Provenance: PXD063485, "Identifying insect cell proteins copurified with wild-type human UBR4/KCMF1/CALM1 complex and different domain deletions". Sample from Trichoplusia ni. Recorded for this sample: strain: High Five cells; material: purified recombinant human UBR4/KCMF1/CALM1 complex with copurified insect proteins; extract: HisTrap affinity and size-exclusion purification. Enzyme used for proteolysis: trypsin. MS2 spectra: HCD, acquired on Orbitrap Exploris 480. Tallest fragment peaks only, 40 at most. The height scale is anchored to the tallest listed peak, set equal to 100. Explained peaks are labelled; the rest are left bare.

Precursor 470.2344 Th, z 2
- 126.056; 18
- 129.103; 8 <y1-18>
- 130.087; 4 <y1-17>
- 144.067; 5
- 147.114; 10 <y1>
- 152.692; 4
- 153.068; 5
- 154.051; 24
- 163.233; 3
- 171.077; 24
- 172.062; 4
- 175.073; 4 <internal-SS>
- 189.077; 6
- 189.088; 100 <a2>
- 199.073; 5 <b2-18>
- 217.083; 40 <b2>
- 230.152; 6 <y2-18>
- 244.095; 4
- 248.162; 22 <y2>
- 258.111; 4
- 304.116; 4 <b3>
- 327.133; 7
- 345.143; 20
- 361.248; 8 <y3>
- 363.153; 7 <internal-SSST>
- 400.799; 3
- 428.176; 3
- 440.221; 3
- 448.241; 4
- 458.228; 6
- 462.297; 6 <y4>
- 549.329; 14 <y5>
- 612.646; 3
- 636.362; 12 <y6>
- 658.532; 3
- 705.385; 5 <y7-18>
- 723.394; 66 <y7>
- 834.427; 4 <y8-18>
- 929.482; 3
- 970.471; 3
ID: SESSSTITK, 99%
Intensity explained: 67% | Cleavages seen: 7 of 8 | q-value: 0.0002 | Protein's organism: Trichoplusia ni | Order not shown by the fragments: S1-E2